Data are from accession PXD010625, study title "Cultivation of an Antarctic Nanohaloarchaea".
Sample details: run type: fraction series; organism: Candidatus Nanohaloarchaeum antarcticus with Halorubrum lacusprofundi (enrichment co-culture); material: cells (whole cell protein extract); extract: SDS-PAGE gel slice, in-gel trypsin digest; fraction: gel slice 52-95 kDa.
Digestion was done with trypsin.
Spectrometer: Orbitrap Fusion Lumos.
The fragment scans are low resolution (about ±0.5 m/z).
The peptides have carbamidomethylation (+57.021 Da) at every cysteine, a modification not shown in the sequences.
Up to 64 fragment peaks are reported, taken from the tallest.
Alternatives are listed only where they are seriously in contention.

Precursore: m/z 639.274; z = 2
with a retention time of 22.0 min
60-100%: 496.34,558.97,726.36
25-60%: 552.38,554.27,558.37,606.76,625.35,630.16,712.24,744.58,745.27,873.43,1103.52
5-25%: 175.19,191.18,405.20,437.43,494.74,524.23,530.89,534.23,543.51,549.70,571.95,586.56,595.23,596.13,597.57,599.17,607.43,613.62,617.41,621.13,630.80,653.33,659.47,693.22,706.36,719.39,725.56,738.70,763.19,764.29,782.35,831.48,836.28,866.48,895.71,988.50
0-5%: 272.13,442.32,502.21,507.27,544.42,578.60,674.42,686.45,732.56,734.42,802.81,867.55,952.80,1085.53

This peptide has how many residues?
11 residues.

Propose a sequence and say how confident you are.
* SSDDFTEPSHR: 99%

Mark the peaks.
496.34: y4 | 625.35: y5 | 726.36: y6 | 873.43: y7 | 437.43: y7^2+ | 988.50: y8 | 494.74: y8^2+ | 596.13: y10^2+ | 405.20: b4 | 653.33: b6 | 782.35: b7 | 607.43: y5-H2O | 272.13: b3-H2O | 534.23: b5-H2O | 524.23: a5 | 175.19: y1 or b2 | 1103.52: y9 or b10 | 630.16: prec-H2O^2+

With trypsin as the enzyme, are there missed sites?
Missed cleavages: none.

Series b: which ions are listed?
b4, b6 and b7.

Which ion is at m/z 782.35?
What appears at m/z 782.35 is b7, namely the first 7 residues (SSDDFTE), charge 1+.